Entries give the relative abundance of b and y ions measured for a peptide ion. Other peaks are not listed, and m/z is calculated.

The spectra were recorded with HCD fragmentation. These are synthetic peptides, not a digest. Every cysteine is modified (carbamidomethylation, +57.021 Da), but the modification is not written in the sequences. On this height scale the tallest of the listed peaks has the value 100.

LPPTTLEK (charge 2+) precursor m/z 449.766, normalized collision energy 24
147.113 2 y1
211.144 22 b2
276.155 1 y2
308.197 1 b3
344.697 7 y6^2
389.239 1 y3
393.224 100 y7^2
409.245 1 b4
490.287 1 y4
510.292 1 b5
591.335 2 y5
623.376 1 b6
688.388 83 y6
752.419 1 b7
785.440 10 y7

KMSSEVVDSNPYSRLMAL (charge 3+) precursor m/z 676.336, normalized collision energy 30
132.102 56 y1
203.139 47 y2
334.180 4 y3
347.175 5 b3
381.197 5 b7^2
438.710 7 b8^2
475.760 67 y8^2
482.226 5 b9^2
563.249 21 b5
603.365 6 y5
662.318 66 b6
690.397 42 y6
761.386 30 b7
790.872 11 b14^2
847.414 24 b15^2
853.460 34 y7
876.413 31 b8
912.935 17 b16^2
948.453 16 b17^2
950.513 100 y8
963.445 13 b9
1064.556 5 y9
1077.488 25 b10

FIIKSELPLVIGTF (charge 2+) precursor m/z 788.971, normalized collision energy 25
166.086 65 y1
261.160 26 b2
267.134 46 y2
324.155 22 y3
374.244 6 b3
437.239 28 y4
464.779 54 b8^2
521.321 47 b9^2
536.308 7 y5
570.855 77 b10^2
627.397 12 b11^2
655.908 9 b12^2
718.413 13 b6
746.445 27 y7
831.497 62 b7
1041.634 66 b9
1140.703 100 b10
1253.787 31 b11
1310.808 9 b12

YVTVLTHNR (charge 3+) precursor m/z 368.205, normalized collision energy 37
175.119 42 y1
213.614 23 y3^2
263.139 5 b2
264.138 19 y4^2
289.162 28 y2
320.680 7 y5^2
426.221 46 y3
527.268 82 y4
640.353 100 y5
739.421 17 y6
840.469 7 y7